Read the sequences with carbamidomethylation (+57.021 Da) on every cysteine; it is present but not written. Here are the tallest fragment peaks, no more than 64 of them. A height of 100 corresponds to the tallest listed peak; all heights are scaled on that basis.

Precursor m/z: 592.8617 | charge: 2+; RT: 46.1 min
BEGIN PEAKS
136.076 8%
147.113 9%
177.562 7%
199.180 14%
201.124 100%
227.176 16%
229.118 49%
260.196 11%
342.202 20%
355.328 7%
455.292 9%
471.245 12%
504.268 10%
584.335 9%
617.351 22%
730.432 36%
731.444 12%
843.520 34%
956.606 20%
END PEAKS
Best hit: DILLLLEDIK
Confidence in the match: 0.99
Other candidates: none
Mods: none | Monoisotopic mass: 1183.7064 Da | Error: +2.1 ppm | Intensity explained: 89% | Cleavages seen: 7 of 9 | Neutral mass: 1183.709 Da | Residues the ladder does not order: D1-I2, E7-D8
Peak labels:
147.113	y1
260.196	y2
504.268	y4
617.351	y5
730.432	y6
843.520	y7
956.606	y8
229.118	b2
342.202	b3
455.292	b4
201.124	a2
199.180	int(IL-CO)
227.176	int(IL)
471.245	int(LLED)

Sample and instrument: The enzyme used for digestion was trypsin. Precursor fragmentation: HCD.